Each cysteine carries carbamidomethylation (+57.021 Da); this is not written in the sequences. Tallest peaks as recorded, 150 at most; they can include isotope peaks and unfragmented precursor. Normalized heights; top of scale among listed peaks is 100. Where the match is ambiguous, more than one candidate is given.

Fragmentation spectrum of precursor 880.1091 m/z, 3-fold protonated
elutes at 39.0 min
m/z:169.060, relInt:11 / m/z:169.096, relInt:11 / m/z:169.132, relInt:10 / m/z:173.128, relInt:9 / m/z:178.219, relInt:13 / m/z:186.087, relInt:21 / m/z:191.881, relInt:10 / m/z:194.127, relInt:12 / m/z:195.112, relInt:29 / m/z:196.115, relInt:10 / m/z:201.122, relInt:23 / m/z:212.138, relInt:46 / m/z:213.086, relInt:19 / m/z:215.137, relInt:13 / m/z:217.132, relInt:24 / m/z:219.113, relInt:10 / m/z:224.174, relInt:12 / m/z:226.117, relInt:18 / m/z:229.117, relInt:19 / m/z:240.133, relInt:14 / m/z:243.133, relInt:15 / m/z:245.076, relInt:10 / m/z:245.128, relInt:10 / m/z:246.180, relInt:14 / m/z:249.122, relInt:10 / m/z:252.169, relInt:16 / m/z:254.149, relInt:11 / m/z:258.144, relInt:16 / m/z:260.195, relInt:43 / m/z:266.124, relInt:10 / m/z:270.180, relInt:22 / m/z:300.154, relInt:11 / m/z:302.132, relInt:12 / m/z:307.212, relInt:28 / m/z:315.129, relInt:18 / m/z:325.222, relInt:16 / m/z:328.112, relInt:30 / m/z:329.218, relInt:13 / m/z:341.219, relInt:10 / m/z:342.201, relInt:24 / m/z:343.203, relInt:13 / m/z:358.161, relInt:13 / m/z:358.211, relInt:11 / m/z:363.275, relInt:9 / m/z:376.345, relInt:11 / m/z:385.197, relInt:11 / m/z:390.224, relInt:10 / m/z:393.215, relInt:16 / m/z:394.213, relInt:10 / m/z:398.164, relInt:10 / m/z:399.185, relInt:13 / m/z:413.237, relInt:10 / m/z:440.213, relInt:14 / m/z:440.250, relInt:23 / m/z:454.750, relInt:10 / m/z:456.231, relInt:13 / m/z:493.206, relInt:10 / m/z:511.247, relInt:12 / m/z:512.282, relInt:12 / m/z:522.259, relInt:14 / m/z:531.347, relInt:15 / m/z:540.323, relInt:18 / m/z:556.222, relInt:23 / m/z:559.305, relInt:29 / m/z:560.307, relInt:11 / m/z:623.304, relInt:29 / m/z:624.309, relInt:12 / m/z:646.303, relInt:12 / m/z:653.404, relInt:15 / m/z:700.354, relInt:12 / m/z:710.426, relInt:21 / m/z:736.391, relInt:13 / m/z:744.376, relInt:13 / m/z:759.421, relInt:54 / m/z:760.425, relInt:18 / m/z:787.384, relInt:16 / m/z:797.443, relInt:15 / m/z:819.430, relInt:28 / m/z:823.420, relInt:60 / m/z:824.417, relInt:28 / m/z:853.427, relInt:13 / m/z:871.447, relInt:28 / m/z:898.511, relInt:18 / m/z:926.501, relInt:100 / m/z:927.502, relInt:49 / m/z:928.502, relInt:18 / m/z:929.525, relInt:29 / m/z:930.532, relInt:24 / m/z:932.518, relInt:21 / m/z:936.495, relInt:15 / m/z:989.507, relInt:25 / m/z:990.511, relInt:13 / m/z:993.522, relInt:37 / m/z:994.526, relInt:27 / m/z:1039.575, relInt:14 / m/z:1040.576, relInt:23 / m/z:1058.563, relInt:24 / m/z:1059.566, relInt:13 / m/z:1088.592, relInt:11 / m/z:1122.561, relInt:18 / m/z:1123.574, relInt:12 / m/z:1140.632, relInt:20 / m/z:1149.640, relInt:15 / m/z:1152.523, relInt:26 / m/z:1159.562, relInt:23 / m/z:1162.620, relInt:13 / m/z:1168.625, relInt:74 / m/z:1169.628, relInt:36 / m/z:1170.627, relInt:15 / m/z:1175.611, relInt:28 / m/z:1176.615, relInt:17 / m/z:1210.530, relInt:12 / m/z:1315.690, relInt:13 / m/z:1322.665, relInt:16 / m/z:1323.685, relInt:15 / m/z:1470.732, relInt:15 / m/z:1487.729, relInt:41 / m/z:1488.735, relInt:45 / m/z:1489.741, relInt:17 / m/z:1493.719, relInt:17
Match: ANETLDKVSNSPFLEGISITEM[+15.9949]VK, probability 99%
Mods: oxidation on M22 | Formula: C114H188N28O41S | Calculated monoisotopic mass: 2637.3207 Da | Precursor error: -5.8 ppm | Explained intensity: 29% | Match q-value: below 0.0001 | Observed mass: 2637.305 Da | Order taken from the database: A1-N2, T4-V8, S9-S11, P12-L14, V23-K24
Peak identities:
m/z 246.180: y2
m/z 393.215: y3
m/z 522.259: y4
m/z 623.304: y5
m/z 736.391: y6
m/z 823.420: y7
m/z 936.495: y8
m/z 993.522: y9
m/z 1122.561: y10
m/z 1162.620: y21++
m/z 186.087: b2
m/z 315.129: b3
m/z 871.447: b8
m/z 1159.562: b11
m/z 329.218: y3-CH4SO
m/z 559.305: y5-CH4SO
m/z 759.421: y7-CH4SO
m/z 929.525: y9-CH4SO
m/z 1058.563: y10-CH4SO
m/z 989.507: y18-NH3++
m/z 169.060: b2-NH3
m/z 398.164: b4-H2O
m/z 511.247: b5-H2O
m/z 853.427: b8-H2O
m/z 560.307: y5-CH4SO isotope
m/z 624.309: y5 isotope
m/z 760.425: y7-CH4SO isotope
m/z 824.417: y7 isotope
m/z 930.532: y9-CH4SO isotope
m/z 994.526: y9 isotope
m/z 1059.566: y10-CH4SO isotope
m/z 1123.574: y10 isotope

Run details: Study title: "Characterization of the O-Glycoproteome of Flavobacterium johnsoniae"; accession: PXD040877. Organism of origin: Flavobacterium johnsoniae UW101. Sample conditions: strain: UW101; material: soluble fraction; extract: SDS-PAGE gel bands, trypsin digest. The proteins underwent trypsin digestion. The measurements were made on Orbitrap Fusion Lumos.